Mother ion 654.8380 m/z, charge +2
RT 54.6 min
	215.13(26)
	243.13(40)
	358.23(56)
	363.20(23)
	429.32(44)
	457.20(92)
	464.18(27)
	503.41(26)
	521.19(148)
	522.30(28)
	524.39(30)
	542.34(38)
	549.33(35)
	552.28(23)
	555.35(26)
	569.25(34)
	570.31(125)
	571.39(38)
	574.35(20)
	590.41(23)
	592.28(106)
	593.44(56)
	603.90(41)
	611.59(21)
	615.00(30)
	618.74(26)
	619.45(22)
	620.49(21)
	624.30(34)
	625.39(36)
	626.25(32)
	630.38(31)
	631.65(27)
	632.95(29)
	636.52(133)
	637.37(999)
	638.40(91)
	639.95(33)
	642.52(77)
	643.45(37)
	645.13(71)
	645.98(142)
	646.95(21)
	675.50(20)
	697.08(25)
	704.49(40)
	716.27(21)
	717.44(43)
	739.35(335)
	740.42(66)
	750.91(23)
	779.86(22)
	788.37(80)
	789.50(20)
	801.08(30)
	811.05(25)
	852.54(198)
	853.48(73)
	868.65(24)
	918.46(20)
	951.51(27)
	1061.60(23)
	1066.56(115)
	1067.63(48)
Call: LEDVIFAGTDTK, confident
PTMs: none | Calculated monoisotopic mass: 1307.6609 Da | Share of listed intensity explained: 47% | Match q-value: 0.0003 | Source protein: Chromosome partition protein Smc (smc, A0AB74R098) | Position in protein: 61-72 | Observed mass: 1307.661 Da
Labelled peaks: 215.13 (a_2); 243.13 (b_2); 358.23 (b_3); 363.20 (y_3); 429.32 (a_4); 457.20 (b_4); 464.18 (y_4); 521.19 (y_5); 522.30 (y_5 isotope); 542.34 (a_5); 552.28 (b_5-H2O); 570.31 (b_5); 571.39 (b_5 isotope); 574.35 (y_6-H2O); 592.28 (y_6); 645.98 (precursor-H2O++); 717.44 (b_6); 739.35 (y_7); 740.42 (y_7 isotope); 788.37 (b_7); 789.50 (b_7 isotope); 852.54 (y_8); 853.48 (y_8 isotope); 918.46 (a_9); 951.51 (y_9); 1061.60 (b_10); 1066.56 (y_10); 1067.63 (y_10 isotope)

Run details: This sample is of Clostridioides difficile 050-P50-2011 origin. The study examines how Clostridioides difficile adapts to iron limitation and what role the ferric uptake regulator Fur plays, using transcriptomics, proteomics and metabolomics. Wild type and a fur mutant were grown in minimal medium with low (0.2 µM) or high (15 µM) iron and harvested in exponential phase. Sample conditions: material: cells (cytoplasmic proteome); genotype: wild type; treatment: high iron; dose: 15 µM iron; time: exponential growth phase; medium: Clostridium difficile minimal medium (CDMM). Protein digestion was performed with trypsin. MS/MS on LTQ Orbitrap Elite, fragmentation by CID. Fragment tolerance: 0.5 m/z.